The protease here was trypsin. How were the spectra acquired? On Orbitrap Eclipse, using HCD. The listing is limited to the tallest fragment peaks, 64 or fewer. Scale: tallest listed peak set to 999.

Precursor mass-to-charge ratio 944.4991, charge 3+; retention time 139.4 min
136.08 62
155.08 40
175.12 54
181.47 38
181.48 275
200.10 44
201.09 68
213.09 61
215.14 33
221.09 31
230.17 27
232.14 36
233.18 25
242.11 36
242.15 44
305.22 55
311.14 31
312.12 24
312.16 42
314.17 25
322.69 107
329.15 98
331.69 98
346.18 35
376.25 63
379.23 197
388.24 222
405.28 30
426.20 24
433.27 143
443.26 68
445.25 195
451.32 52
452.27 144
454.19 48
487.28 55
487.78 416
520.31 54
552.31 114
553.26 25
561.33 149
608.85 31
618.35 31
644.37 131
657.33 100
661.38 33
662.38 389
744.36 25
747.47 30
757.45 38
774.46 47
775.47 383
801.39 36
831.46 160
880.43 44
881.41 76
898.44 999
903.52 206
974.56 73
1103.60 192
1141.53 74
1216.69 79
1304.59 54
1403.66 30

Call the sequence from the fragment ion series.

The neutral mass of the precursor (m/z 944.4991, 3+) is 2830.475 Da.

The y ladder begins at 19.018 (water plus a proton) and is read from the C-terminus:
y1 175.12: +156.10 = R
y2 232.14: +57.02 = G
y3 346.18: +114.04 = N
y4 445.25: +99.07 = V
y6 657.33: +212.08 = a gap that could be D + P
y7 744.36: +87.03 = S
y8 801.39: +57.03 = G
y9 898.44: +97.05 = P
y? 1141.53: +243.09 = a gap that could be D + Q, or E + N, or G + W
y? 1304.59: +163.06 = Y
y? 1403.66: +99.07 = V
Between the last y ion and the whole peptide (MH+): 1427.82 = an open gap

Series: b; read from: N-terminus; start: a proton (1.007):
b1 376.25: +375.24 = A with the terminal +304.21
b2 433.27: +57.02 = G
b3 561.33: +128.06 = Q
b4 662.38: +101.05 = T
b5 775.47: +113.09 = L/I
b6 903.52: +128.05 = Q
b7 974.56: +71.04 = A
b8 1103.60: +129.04 = E
b9 1216.69: +113.09 = L/I

Across the two ladders, b 1216.69 to the complement of y 1403.66: 212.14 = a gap that could be L/I + V

What the steps support is (tmtpro)-AGQTLQAEL[gap 212.14]VY[gap 243.09]PGS[gap 212.08]VNGR; they leave the rest open. Mass does not tell L from I, so L stands for either.

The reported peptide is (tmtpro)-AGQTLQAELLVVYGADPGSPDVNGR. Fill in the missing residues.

212.14 Da is LV, whose residues add up to 212.152.
243.09 Da is GAD, whose residues add up to 243.086.
212.08 Da is PD, whose residues add up to 212.080.
Its calculated mass is 2830.479 Da, and the precursor gives 2830.475.

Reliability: secure, 99%
Peak assignments: 175.12 (y1 +R), 232.14 (y2 +G), 346.18 (y3 +N), 445.25 (y4 +V), 657.33 (y6 +PD), 744.36 (y7 +S), 801.39 (y8 +G), 898.44 (y9 +P), 1141.53 (y12 +GAD), 1304.59 (y13 +Y), 1403.66 (y14 +V), 376.25 (b1 +(tmtpro)-A), 433.27 (b2 +G), 561.33 (b3 +Q), 662.38 (b4 +T), 775.47 (b5 +L), 903.52 (b6 +Q), 974.56 (b7 +A), 1103.60 (b8 +E), 1216.69 (b9 +L), 880.43 (y9-H2O), 881.41 (y9-NH3), 644.37 (b4-H2O), 757.45 (b5-H2O), 405.28 (a2), 747.47 (a5), 155.08 (int PG), 200.10 (int QA), 201.09 (int AE), 213.09 (int DP), 215.14 (int TL), 221.09 (int YG), 242.11 (int PGS), 242.15 (int LQ), 311.14 (int QAE-H2O), 312.16 (int PDV), 314.17 (int AEL), 329.15 (int QAE), 426.20 (int PDVN), 454.19 (int PGSPD), 553.26 (int PGSPDV), 136.08 (Y immonium), 305.22 (cleaved tag)